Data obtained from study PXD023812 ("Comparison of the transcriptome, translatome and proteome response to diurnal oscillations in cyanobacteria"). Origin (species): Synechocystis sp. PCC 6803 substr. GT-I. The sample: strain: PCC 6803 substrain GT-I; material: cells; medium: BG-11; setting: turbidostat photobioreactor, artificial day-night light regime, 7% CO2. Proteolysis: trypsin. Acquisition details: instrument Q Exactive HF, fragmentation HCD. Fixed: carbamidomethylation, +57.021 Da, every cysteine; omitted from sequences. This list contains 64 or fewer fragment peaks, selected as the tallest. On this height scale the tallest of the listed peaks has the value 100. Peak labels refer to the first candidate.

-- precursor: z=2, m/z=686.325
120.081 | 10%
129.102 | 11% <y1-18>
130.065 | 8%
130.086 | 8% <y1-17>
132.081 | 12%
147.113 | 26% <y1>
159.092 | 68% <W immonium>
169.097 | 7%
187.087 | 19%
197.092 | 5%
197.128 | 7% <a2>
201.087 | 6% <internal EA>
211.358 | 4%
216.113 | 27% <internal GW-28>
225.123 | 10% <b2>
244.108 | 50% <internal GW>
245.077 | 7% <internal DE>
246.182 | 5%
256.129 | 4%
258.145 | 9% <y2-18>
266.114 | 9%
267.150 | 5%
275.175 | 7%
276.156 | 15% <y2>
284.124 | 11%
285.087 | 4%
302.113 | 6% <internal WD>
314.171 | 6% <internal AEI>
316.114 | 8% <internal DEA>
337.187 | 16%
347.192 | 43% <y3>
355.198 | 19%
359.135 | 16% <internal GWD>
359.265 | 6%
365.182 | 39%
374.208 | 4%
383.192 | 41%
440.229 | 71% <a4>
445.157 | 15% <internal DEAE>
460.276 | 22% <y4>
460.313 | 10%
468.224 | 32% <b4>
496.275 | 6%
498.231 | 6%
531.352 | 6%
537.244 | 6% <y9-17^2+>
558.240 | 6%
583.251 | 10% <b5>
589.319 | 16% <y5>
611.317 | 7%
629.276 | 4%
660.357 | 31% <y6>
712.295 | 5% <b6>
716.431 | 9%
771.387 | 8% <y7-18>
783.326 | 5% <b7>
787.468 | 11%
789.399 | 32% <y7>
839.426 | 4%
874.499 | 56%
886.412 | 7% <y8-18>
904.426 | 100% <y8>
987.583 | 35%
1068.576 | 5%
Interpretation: [-17.0265]-QLGWDEAEIAEK (0.99)
Modified residues: cyclisation to pyroglutamate on the N-terminus | Molecular formula: C61H90N14O22 | Monoisotopic mass: 1370.6354 Da | Matched intensity: 63% | Bonds covered: 9 of 11 | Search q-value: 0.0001 | Neutral mass: 1370.635 Da | Order not shown by the fragments: Q1-L2, G3-W4